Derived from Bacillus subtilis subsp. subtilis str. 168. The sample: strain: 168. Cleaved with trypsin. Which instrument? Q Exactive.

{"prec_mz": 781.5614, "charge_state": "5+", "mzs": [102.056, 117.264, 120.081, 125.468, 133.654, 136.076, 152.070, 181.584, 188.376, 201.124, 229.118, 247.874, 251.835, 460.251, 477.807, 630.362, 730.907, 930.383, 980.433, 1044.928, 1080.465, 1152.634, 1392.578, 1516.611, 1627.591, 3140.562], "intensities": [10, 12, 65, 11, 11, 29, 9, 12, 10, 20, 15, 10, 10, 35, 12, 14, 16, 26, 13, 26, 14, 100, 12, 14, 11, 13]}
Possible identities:
1) EREAGNDEAHLMDEDFVEALEYGMPPTGGLGIGIDR (low)
Fragment ions:
102.056 a1
120.081 imm. F
136.076 imm. Y
201.124 internal VE-CO
229.118 internal VE
460.251 y4
630.362 y6
930.383 b16 2+
1152.634 y12